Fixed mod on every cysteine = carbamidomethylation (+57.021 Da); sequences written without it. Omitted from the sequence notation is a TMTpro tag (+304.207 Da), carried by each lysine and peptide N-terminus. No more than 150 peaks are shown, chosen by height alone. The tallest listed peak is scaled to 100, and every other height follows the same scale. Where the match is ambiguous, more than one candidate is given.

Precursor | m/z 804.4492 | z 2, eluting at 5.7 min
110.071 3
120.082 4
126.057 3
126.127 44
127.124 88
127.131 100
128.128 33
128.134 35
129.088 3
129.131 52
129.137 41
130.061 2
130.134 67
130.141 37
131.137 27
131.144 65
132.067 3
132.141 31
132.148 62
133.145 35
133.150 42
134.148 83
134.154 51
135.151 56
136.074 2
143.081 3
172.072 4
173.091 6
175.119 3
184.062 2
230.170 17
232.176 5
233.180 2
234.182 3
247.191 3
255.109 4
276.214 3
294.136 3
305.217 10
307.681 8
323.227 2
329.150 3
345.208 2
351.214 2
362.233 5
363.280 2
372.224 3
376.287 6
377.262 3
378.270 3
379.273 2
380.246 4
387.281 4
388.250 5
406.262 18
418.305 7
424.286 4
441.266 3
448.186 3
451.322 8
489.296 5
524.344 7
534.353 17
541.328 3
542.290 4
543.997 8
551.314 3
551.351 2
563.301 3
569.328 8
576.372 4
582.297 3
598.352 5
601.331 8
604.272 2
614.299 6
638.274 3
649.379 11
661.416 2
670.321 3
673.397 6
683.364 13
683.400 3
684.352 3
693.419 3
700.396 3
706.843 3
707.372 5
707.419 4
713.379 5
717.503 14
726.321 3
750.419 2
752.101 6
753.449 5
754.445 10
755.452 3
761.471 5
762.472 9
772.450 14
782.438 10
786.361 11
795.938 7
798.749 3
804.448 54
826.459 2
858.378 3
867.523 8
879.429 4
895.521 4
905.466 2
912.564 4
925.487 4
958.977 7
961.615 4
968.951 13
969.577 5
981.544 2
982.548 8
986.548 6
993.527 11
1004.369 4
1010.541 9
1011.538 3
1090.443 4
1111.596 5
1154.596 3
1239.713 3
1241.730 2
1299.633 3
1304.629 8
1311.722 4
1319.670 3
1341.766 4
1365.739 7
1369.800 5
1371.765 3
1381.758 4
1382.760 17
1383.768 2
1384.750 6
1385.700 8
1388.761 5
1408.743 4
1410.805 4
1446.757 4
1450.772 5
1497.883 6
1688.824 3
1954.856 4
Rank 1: TYNVLDM[Oxidation]K
Match confidence: 99%
Other contenders: none
Modified residues: oxidation on M7
Calculated mass: 1606.8886 Da
Error: -2.9 ppm
Intensity explained: 72%
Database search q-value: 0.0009
Observed mass: 1606.884 Da
Assignments:
126.127  reporter
127.124  reporter
127.131  reporter
128.128  reporter
128.134  reporter
129.131  reporter
129.137  reporter
130.134  reporter
130.141  reporter
131.137  reporter
131.144  reporter
132.141  reporter
132.148  reporter
133.145  reporter
133.150  reporter
134.148  reporter
134.154  reporter
135.151  reporter
136.074  Imm-Y
305.217  whole tag
378.270  a1
406.262  b1
451.322  y1
534.353  y2-CH4SO
541.328  a2
551.314  b2-H2O
569.328  b2
598.352  y2
649.379  y3-CH4SO
683.364  b3
713.379  y3
754.445  a4
755.452  a4 M+1
762.472  y4-CH4SO
772.450  prec-CH4SO(2+)
782.438  b4
795.938  prec-NH3(2+)
804.448  prec(2+)
826.459  y4
867.523  a5
895.521  b5
982.548  a6
993.527  b6-NH3
1010.541  b6
1011.538  b6 M+1

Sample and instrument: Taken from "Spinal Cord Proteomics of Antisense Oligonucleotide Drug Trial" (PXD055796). Sample source (organism): Homo sapiens. Recorded for this sample: run type: fraction series; material: spinal cord tissue; extract: high-pH reversed-phase peptide fraction; fraction: 05. Cleaved with trypsin. How were the spectra acquired? On Orbitrap Astral, using HCD.